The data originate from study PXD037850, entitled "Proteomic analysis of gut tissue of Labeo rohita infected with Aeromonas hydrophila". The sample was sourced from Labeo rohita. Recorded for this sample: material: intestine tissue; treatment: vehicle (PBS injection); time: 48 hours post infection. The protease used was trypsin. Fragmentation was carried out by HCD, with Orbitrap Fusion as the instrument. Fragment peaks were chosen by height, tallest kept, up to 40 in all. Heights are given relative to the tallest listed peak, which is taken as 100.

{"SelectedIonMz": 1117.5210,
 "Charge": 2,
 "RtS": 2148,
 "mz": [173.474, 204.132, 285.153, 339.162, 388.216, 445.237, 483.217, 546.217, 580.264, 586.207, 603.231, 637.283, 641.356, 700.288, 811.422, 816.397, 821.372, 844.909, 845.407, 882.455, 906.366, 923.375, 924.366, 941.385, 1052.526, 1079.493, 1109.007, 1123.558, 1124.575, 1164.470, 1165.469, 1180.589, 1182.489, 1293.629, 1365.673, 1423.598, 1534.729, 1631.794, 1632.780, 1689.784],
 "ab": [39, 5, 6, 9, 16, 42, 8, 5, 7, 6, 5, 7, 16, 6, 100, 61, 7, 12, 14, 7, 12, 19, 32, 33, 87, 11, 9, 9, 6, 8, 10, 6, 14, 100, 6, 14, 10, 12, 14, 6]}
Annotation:
ion	m/z
y2 +GK	204.13
y4 +PS	388.22
y5 +G	445.24
y7 +PV	641.36
y9 +P[+15.9949]G	811.42
y10 +A	882.46
y12 +P[+15.9949]G	1052.53
y13 +A	1123.56
y14 +G	1180.59
y15 +P[+15.9949]	1293.63
y18 +P[+15.9949]GA	1534.73
y19 +P	1631.79
y19^2+	816.40
y20^2+ +G	844.91
b6	546.22
b7 +G	603.23
b8 +P	700.29
b11 +P[+15.9949]GA	941.39
b14 +P[+15.9949]GA	1182.49
b17 +P[+15.9949]GA	1423.60
b7-17	586.21
b11-18	923.38
b11-17	924.37
b14-18	1164.47
b14-17	1165.47
p-17^2+	1109.01
internal PP[+15.9949]GA	339.16
internal P[+15.9949]GAP[+15.9949]GA	483.22
y20^2+ isotope	845.41
Top candidate: GETGNSGPP[+15.9949]GAP[+15.9949]GAP[+15.9949]GAP[+15.9949]GPVGPSGK (70%)